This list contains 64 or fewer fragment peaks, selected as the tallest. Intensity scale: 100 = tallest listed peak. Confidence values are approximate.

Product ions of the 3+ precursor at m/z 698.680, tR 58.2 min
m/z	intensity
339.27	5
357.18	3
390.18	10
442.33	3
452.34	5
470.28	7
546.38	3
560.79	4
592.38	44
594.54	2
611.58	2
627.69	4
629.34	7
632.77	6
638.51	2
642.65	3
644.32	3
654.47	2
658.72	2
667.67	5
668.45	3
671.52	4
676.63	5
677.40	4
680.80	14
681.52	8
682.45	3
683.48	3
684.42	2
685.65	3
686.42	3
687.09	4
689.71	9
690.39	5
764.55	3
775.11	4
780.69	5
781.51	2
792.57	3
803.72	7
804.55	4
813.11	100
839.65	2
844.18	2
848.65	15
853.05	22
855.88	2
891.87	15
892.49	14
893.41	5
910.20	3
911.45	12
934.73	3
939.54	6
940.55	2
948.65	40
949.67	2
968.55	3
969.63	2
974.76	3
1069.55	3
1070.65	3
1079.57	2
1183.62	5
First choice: VVISAPSADAPM(+15.99)FVM(+15.99)GVNEK
Confidence: firm
Modifications: oxidation on M12 and oxidation on M15
Monoisotopic mass: 2093.0173 Da
Matched intensity: 56%
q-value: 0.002
Annotation: y3 = 390.18; b5 = 470.28; y5 = 546.38; y10²⁺ = 592.38; b7 = 654.47; y15²⁺ = 813.11; y16²⁺ = 848.65; b17²⁺ = 853.05; y17²⁺ = 891.87; b10 = 911.45; y18²⁺ = 948.65; y10 = 1183.62

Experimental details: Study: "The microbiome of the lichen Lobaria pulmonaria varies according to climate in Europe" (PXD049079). The proteins were cleaved with trypsin. Acquired on LTQ Orbitrap Elite with CID. MS2 resolution: low (0.5 m/z tolerance).